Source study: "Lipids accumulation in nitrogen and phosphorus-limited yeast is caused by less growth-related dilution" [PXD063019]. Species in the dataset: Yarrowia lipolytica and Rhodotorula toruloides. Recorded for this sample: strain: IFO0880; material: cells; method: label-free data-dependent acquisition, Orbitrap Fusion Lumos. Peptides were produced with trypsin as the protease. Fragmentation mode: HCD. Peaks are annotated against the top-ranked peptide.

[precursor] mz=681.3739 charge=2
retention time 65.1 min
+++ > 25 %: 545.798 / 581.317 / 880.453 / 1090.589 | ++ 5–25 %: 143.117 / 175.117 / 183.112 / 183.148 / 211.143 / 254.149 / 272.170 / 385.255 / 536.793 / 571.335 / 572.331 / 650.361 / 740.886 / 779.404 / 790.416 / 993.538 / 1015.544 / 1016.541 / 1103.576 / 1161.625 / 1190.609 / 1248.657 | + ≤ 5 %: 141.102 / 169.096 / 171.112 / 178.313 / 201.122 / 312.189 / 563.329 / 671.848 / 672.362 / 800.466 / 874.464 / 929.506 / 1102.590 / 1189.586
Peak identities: internal-AP-CO 141.102, internal-AP 169.096, y1 175.117, b2-H2O 183.112, internal-PL-CO 183.148, b2 201.122, internal-PL 211.143, b3-H2O 254.149, internal-PLT 312.189, y9-H2O(2+) 536.793, y9(2+) 545.798, y4 563.329, y10(2+) 581.317, y5 650.361, y6 779.404, y7 880.453, y8 993.538, y9 1090.589, y10 1161.625, y11 1248.657
Best candidate: LSAPLTESQFLR [confident]
Chemical formula: C61H100N16O19
Calculated monoisotopic mass: 1360.7351 Da
Bond coverage: 9 of 11
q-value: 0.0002